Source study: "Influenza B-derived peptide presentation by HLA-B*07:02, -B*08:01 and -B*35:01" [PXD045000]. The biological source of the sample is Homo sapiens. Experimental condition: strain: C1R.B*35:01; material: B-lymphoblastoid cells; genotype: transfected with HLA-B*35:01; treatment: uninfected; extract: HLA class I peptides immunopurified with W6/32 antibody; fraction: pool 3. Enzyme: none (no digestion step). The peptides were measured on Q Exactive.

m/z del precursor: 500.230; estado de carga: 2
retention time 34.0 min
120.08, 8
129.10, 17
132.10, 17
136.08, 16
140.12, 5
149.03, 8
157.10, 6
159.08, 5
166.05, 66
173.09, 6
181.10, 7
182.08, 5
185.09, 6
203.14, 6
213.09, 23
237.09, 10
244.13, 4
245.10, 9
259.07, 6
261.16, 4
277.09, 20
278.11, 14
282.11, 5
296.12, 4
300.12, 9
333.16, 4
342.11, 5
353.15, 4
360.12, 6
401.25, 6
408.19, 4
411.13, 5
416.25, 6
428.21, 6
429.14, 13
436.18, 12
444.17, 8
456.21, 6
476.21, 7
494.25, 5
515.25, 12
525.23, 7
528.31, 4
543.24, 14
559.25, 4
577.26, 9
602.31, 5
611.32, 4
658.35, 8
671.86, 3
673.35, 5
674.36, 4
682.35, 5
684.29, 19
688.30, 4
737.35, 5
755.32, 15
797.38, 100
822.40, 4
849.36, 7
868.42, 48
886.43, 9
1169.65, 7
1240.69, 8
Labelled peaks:
mz,ion
166.05,y1
237.09,y2
577.26,b5
173.09,y2-CH4SO
737.35,y7-CH4SO
181.10,b2-H2O
559.25,b5-H2O
136.08,immonium Y
Ranked matches:
1. TPSYQVSAM[+15.9949]: 0.75
Measured neutral mass: 998.445 Da